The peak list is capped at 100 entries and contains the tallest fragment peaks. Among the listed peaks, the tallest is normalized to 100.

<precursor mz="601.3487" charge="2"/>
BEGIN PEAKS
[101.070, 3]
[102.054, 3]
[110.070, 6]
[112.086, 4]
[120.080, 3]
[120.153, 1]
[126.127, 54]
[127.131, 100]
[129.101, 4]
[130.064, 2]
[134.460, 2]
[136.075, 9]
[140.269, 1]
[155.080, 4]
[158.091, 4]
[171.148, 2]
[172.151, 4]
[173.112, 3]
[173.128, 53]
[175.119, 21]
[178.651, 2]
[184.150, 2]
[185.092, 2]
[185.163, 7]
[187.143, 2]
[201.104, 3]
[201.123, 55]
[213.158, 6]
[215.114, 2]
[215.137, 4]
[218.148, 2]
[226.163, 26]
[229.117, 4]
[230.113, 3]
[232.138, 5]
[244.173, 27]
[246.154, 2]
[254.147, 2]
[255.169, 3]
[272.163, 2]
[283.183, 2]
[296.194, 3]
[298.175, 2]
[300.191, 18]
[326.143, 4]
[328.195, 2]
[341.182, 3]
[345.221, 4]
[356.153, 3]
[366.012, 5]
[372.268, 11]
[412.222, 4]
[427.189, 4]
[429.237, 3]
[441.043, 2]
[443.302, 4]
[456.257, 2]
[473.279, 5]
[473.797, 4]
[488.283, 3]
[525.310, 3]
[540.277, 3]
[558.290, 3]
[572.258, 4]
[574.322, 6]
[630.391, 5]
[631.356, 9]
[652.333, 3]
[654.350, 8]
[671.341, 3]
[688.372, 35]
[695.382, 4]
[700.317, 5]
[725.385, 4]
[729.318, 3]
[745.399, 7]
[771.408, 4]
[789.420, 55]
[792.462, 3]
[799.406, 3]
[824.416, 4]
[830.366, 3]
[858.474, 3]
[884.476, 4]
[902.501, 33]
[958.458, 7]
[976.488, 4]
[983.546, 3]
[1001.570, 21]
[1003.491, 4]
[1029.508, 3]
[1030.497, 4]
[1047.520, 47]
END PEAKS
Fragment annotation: {"175.119": "y1 +R", "232.138": "y2 +G", "345.221": "y3 +L", "473.279": "y5 +GA", "574.322": "y6 +T", "631.356": "y7 +G", "688.372": "y8 +G", "789.420": "y9 +T", "902.501": "y10 +L", "1001.570": "y11 +V", "201.123": "b2 +TV", "300.191": "b3 +V", "158.091": "y1-NH3", "215.114": "y2-NH3", "328.195": "y3-NH3", "456.257": "y5-NH3", "671.341": "y8-NH3", "771.408": "y9-H2O", "173.128": "a2", "185.163": "int(VL-CO)", "187.143": "int(LT-CO)", "213.158": "int(VL)", "215.137": "int(LT)", "230.113": "int(TGA)", "112.086": "imm(R-NH3)"}
First choice: TVVLTGGTGALGR (0.99)
Mods: none | Theoretical neutral mass: 1200.6826 Da | Precursor error: +0.2 ppm | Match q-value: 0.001 | Observed mass: 1200.683 Da | Residues the ladder does not order: T1-V2, G9-A10

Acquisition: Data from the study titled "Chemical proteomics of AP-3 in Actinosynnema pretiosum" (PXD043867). Source species: Actinosynnema pretiosum. Conditions of this sample: strain: ATCC 31280; material: mycelium cell lysate; genotype: wild type; extract: photoaffinity probe pull-down, streptavidin enrichment; tmt mix: dead-YNE control probe (126) and QG-YNE AP-3 probe (127). The digest was prepared with trypsin. Acquired on Orbitrap Fusion Lumos with HCD.